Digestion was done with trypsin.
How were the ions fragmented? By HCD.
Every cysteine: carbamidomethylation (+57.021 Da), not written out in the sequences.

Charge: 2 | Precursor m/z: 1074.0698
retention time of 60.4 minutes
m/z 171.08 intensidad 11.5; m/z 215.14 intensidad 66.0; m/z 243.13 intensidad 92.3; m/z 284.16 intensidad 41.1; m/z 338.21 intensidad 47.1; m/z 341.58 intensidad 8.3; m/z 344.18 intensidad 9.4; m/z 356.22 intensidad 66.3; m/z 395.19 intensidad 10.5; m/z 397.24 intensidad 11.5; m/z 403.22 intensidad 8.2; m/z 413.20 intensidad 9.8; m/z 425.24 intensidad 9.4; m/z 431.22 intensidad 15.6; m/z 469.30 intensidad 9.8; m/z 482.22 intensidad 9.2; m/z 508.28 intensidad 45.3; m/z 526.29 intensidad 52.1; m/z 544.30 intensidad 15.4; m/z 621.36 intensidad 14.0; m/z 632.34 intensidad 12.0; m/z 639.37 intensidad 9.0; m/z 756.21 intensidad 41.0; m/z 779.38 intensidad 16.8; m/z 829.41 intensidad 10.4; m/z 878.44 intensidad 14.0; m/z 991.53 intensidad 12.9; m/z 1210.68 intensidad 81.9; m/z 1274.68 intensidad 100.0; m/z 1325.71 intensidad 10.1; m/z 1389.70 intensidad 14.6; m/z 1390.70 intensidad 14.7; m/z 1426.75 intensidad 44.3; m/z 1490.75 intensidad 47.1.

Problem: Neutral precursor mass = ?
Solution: With 1.00728 as the proton mass, (m/z − 1.00728) × 2 = 2146.125 Da.

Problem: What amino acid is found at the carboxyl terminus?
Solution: Lysine, symbol K.

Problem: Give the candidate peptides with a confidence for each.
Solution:
  ELLSTITDPSVIVM[Oxidation]ADWLK [very high]

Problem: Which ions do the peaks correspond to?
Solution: y5 = 632.34, y6 = 779.38, y7 = 878.44, y8 = 991.53, y11 = 1274.68, y12 = 1389.70, y13 = 1490.75, b2 = 243.13, b3 = 356.22, b5 = 544.30, y11-CH4SO = 1210.68, y12-CH4SO = 1325.71, y13-CH4SO = 1426.75, b3-H2O = 338.21, b4-H2O = 425.24, b5-H2O = 526.29, b6-H2O = 639.37, a2 = 215.14, internal-PSV = 284.16, internal-PSVI = 397.24, internal-STIT = 403.22, internal-TITD = 431.22, y12 isotope = 1390.70

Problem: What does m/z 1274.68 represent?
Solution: m/z 1274.68, ion y11, the last 11 residues (PSVIVMADWLK), charge 1+.